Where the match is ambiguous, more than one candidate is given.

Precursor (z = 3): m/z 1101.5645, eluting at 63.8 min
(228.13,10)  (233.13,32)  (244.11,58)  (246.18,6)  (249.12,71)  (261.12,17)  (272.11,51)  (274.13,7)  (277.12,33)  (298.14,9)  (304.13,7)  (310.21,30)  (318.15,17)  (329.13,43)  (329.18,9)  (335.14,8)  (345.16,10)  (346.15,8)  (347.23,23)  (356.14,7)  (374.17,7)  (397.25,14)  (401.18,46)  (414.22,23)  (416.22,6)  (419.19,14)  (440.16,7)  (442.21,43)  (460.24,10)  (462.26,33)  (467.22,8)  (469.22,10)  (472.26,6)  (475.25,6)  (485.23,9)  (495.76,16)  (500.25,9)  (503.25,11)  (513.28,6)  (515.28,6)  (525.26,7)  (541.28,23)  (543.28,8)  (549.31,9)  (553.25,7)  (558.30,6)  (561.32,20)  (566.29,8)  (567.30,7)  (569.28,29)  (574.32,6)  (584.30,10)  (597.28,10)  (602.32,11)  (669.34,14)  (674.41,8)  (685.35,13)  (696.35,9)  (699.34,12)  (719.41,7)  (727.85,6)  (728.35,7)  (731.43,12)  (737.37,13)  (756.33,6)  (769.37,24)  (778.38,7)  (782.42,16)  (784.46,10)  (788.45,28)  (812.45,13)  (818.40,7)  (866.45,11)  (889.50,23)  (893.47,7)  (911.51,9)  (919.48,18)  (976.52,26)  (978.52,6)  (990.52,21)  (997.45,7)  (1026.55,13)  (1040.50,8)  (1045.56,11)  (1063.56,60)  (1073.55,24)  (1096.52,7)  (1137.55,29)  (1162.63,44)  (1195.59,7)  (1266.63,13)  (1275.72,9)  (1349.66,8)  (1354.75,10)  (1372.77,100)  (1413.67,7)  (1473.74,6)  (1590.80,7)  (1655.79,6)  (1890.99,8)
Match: FEPC[Propionamide]GLVQLHAM[Oxidation]PYGTVPIVSSTGGLVDTVK - low, 55%; another sequence or form - low, 45%
Neutral mass: 3301.672 Da
Matched peaks: 228.13: int. GGL | 246.18: y2 | 249.12: a2 | 277.12: b2 | 310.21: int. VPI | 318.15: int. PYG | 329.13: int. PC[Propionamide]G | 329.18: int. TGGL | 345.16: int. C[Propionamide]GL | 347.23: y3 | 356.14: int. HAM[Oxidation] | 374.17: b3 | 397.25: int. PIVS | 419.19: int. PYGT | 442.21: int. PC[Propionamide]GL | 462.26: y4 | 469.22: int. LHAM[Oxidation] | 541.28: int. PC[Propionamide]GLV | 561.32: y5 | 669.34: int. PC[Propionamide]GLVQ | 674.41: y6 | 731.43: y7 | 788.45: y8 | 889.50: y9 | 976.52: y10 | 1045.56: y11-H2O | 1063.56: y11 | 1162.63: y12 | 1195.59: b10 | 1266.63: b11 | 1275.72: y13 | 1354.75: y14-H2O | 1372.77: y14 | 1413.67: b12

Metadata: Enzyme used for proteolysis: trypsin. Which fragmentation method? HCD.